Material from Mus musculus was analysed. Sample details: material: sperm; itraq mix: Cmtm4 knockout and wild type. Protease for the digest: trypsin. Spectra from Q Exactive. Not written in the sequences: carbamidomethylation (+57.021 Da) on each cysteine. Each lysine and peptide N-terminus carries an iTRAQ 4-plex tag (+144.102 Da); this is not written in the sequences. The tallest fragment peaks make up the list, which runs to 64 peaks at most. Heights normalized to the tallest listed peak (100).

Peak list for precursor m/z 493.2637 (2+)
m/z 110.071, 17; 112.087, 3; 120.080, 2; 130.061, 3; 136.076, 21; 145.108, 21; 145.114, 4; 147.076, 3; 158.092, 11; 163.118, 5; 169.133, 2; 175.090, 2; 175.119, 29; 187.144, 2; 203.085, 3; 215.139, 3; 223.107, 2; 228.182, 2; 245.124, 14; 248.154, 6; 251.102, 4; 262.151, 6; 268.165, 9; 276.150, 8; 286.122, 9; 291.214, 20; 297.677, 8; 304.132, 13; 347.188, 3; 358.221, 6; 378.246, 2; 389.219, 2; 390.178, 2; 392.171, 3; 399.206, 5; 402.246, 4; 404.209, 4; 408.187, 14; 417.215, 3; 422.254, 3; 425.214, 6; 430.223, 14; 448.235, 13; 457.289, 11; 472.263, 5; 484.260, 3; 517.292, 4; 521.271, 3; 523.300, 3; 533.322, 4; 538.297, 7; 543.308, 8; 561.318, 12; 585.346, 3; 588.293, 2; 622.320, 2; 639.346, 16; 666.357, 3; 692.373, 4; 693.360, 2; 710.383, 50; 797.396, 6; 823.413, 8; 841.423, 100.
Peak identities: [(710.383, "y6+"), (175.119, "y1+"), (145.108, "whole tag"), (136.076, "immonium Y"), (639.346, "y5+"), (430.223, "b3-H2O+"), (408.187, "y3-NH3+"), (245.124, "y2-NH3+"), (448.235, "b3+"), (561.318, "b4+"), (158.092, "y1-NH3+"), (276.150, "b1+"), (543.308, "b4-H2O+"), (538.297, "y4+"), (262.151, "y2+"), (425.214, "y3+"), (248.154, "a1+"), (692.373, "y6-H2O+"), (251.102, "internal-YS"), (533.322, "a4+"), (215.139, "internal-TL"), (347.188, "b2+"), (112.087, "immonium R-NH3"), (484.260, "precursor-H2O++"), (521.271, "y4-NH3+"), (693.360, "y6-NH3+"), (223.107, "internal-YS-CO"), (187.144, "internal-TL-CO"), (622.320, "y5-NH3+")]
Candidate: MATLYSR - 0.99
Modified residues: only the fixed ones
Calculated monoisotopic mass: 984.5184 Da
Mass error: -5.7 ppm
Share of listed intensity explained: 51%
Backbone bonds with an ion: 6 of 6
Precursor neutral mass: 984.513 Da
Order taken from the database: none